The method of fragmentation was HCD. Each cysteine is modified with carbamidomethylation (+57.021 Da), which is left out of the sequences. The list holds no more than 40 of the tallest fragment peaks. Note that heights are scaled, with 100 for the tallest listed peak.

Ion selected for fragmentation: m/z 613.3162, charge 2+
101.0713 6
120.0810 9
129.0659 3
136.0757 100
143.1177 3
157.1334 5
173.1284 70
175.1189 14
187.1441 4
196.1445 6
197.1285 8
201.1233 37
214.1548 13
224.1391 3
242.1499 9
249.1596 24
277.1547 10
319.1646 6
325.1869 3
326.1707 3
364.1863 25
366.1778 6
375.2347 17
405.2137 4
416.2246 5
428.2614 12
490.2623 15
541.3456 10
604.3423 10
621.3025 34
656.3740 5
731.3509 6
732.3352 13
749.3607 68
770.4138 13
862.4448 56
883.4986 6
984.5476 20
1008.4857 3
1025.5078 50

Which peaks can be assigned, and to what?
101.0713: Imm-Q | 136.0757: Imm-Y | 173.1284: a2 | 175.1189: y1 | 201.1233: b2 | 214.1548: internal LQ-CO | 242.1499: internal LQ | 249.1596: internal LY-CO | 277.1547: internal LY | 364.1863: b3 | 366.1778: y6-H2O++ | 375.2347: y3 | 405.2137: internal YLQ | 490.2623: y4 | 621.3025: y5 | 731.3509: y6-H2O | 732.3352: y6-NH3 | 749.3607: y6 | 862.4448: y7 | 1008.4857: y8-NH3 | 1025.5078: y8

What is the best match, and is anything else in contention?
SLYLQMN[+0.9840]SLR
Match confidence: confident, 99%
Other contenders: none close

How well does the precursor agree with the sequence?
The deviation from the calculated m/z of 613.3159 is +0.5 ppm.

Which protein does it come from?
Immunoglobulin heavy variable 3-43D (IGHV3-43D, P0DP04), residues 97 to 106 (other genes whose proteins hold it: 8).

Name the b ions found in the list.
b2 and b3.